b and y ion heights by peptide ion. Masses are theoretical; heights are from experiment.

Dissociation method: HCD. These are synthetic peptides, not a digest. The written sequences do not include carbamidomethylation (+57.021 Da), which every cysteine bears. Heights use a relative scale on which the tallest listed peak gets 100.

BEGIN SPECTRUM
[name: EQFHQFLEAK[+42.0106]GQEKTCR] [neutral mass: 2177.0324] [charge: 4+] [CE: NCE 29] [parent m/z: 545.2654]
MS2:
624.804 (100) (y10^2+)
560.282 (73) (y9^2+)
524.764 (41) (y8^2+)
439.711 (29) (y7^2+)
681.346 (27) (y11^2+)
878.415 (23) (y7)
640.984 (21) (y15^3+)
436.197 (10) (y3)
591.962 (10) (y14^3+)
818.909 (10) (y13^2+)
754.880 (9) (y12^2+)
564.292 (8) (y4)
693.335 (8) (y5)
817.363 (7) (b6)
373.857 (4) (y9^3+)
411.200 (4) (y6^2+)
670.294 (4) (b5)
175.119 (3) (y1)
821.393 (3) (y6)
335.150 (2) (y2)
350.178 (2) (y8^3+)
1048.520 (2) (y8)
282.650 (1) (y4^2+)
454.566 (1) (y11^3+)
542.236 (1) (b4)
930.447 (1) (b7)
END SPECTRUM

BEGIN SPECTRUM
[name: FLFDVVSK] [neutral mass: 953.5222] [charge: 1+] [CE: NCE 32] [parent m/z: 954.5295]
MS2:
261.160 (100) (b2)
523.255 (77) (b4)
622.324 (47) (b5)
333.213 (45) (y3)
234.145 (38) (y2)
432.282 (37) (y4)
694.377 (29) (y6)
408.228 (26) (b3)
147.113 (19) (y1)
END SPECTRUM

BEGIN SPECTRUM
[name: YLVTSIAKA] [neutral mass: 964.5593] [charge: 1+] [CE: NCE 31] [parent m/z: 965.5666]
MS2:
277.155 (100) (b2)
376.223 (53) (b3)
590.351 (49) (y6)
564.303 (46) (b5)
289.187 (41) (y3)
218.150 (34) (y2)
689.419 (34) (y7)
477.271 (26) (b4)
489.303 (21) (y5)
748.424 (18) (b7)
END SPECTRUM